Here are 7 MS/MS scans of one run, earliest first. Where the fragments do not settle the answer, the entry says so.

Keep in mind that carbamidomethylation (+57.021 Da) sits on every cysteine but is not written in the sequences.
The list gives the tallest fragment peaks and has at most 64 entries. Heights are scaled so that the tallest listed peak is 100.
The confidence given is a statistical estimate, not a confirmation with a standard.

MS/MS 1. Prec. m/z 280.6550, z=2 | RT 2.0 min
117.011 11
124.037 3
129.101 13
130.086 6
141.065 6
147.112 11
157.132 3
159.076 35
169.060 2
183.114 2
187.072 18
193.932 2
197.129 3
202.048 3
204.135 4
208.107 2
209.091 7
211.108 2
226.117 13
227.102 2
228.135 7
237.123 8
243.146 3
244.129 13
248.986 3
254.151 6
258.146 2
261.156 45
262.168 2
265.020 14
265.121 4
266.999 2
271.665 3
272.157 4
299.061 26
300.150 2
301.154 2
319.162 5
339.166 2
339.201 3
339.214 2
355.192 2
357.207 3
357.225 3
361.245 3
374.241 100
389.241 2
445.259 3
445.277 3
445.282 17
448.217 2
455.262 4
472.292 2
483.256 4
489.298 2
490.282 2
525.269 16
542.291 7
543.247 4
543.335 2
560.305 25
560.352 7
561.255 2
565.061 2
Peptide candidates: none found
Observed mass: 559.295 Da

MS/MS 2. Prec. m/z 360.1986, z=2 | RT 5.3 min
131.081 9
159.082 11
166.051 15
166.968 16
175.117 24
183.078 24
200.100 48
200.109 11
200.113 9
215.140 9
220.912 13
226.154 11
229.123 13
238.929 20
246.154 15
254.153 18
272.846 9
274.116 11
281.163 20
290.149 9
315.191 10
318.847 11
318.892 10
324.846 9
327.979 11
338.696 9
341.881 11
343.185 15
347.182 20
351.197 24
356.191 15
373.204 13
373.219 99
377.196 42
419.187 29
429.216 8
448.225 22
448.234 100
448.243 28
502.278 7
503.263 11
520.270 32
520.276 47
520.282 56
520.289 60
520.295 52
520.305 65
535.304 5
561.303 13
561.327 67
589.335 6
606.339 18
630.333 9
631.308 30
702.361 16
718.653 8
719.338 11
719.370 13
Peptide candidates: {"GTIAMAR": "75%", "GTLAMAR": "10%"}
Leucine and isoleucine cannot be told apart here.
Observed mass: 718.383 Da
Fragment ions for the leading candidate:
mz,ion
448.234,y4
561.327,y5
377.196,y3
175.117,y1
351.197,p-H2O++
281.163,y5++
254.153,b3-H2O
246.154,y2
131.081,a2

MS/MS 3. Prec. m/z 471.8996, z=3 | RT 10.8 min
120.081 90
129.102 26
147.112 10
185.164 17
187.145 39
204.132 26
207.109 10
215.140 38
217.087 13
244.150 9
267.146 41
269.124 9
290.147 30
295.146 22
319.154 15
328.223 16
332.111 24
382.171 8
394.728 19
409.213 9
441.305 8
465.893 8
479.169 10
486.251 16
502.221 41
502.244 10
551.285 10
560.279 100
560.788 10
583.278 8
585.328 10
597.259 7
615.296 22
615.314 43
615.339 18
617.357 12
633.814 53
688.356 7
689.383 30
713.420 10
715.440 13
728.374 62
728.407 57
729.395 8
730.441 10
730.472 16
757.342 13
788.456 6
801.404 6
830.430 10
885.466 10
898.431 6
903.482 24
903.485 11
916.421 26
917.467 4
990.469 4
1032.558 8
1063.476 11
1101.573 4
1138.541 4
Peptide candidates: {"FFSEDVKEIDGK": "99%"}
Observed mass: 1412.677 Da
Residues the ladder does not order: K7-D10
Fragment ions:
mz,ion
560.279,y10++
120.081,imm. F
633.814,y11++
267.146,a2
689.383,y6
129.102,y1-H2O
204.132,y2
332.111,internal SED
903.482,y8
295.146,b2
394.728,y7++
147.112,y1
551.285,y10-H2O++
885.466,y8-H2O
382.171,b3
465.893,p-H2O+++
788.456,y7

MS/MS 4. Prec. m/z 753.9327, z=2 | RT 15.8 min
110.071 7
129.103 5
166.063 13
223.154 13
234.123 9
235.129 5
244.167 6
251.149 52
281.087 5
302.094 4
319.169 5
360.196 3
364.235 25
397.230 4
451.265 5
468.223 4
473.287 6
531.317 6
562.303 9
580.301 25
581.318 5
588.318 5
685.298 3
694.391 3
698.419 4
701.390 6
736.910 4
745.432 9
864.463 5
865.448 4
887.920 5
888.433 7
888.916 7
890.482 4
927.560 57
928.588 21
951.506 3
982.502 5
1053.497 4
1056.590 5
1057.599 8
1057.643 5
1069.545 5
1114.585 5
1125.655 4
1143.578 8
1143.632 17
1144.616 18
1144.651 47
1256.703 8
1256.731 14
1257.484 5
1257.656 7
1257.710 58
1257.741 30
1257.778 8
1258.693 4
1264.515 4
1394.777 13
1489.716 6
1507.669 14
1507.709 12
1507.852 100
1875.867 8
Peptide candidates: {"IHLSEPLSVVLGSR": "90%"}
Observed mass: 1505.851 Da
Residues the ladder does not order: I1-H2, P6-V9, V10-L11, G12-R14
Fragment ions:
mz,ion
927.560,y9
251.149,b2
364.235,b3
580.301,b5
1143.632,y11
1256.731,y12
223.154,a2
562.303,b5-H2O
745.432,p-NH3++
1057.599,b10-H2O
110.071,imm. H
531.317,y5
1056.590,y10
319.169,y3
451.265,b4

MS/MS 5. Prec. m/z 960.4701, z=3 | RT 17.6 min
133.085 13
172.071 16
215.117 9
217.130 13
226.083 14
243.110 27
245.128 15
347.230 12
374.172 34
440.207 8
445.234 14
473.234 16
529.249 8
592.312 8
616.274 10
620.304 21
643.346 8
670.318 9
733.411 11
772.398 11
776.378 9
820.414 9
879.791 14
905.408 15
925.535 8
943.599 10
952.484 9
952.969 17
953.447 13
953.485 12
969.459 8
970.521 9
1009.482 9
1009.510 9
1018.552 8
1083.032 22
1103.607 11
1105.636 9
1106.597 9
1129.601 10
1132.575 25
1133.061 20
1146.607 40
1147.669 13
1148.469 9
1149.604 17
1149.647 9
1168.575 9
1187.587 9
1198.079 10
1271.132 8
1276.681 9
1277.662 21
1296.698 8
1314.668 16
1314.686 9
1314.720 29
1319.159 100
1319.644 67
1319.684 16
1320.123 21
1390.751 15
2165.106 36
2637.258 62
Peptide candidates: {"NGAPFEVFLSADDTTPAKLEQEGDTVK": "90%"}
Observed mass: 2878.388 Da
Residues the ladder does not order: N1-G2, P4-E6, S10-T15, P16-A17, K18-L19, Q21-D24, T25-K27
Fragment ions:
mz,ion
1319.159,y24++
2637.258,y24
1146.607,y10
374.172,internal PFE
243.110,b3
1132.575,y21++
1083.032,y20++
952.969,y18++
172.071,b2
905.408,y8
445.234,y4-NH3
226.083,b3-NH3
347.230,y3
616.274,b6
215.117,a3
1314.686,y12
776.378,y7
1009.510,y19++
1296.698,y12-H2O

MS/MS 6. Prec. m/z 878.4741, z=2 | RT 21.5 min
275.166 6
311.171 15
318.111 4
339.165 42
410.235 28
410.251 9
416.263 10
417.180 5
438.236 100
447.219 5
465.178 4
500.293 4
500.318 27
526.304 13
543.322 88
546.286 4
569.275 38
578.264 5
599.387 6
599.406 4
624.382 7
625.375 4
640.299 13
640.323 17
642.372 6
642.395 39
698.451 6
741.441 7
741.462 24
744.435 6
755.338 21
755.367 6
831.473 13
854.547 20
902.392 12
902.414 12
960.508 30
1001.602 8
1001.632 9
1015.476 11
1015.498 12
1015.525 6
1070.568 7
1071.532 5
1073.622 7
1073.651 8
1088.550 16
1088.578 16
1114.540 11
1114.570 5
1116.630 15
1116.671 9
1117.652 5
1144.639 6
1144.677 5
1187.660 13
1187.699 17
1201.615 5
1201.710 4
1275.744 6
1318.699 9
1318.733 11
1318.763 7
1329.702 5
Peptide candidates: not identified
Observed mass: 1754.934 Da

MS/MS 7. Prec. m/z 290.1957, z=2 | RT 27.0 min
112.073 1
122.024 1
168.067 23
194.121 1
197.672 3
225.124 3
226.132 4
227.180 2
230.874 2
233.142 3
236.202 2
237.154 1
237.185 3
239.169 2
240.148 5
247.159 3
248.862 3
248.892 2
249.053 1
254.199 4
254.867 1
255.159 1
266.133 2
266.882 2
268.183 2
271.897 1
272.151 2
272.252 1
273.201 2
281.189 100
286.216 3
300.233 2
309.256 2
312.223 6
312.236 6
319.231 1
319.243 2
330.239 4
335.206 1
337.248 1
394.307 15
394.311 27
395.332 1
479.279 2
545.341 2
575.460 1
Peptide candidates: not identified
Observed mass: 578.377 Da

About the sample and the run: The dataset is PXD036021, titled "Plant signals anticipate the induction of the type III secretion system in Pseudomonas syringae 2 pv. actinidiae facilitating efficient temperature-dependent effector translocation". The sample was prepared from Pseudomonas syringae. Secretome of Pseudomonas syringae pv. actinidiae biovar 3 was compared after 24 h in hrp-inducing minimal medium with or without kiwifruit or tomato leaf extract. The study asks how plant signals and temperature affect type III secretion and protein secretion. Recorded for this sample: material: culture supernatant (secretome); medium: hrp-inducing minimal medium (HIM). Digestion: trypsin. Instrument | TripleTOF 5600.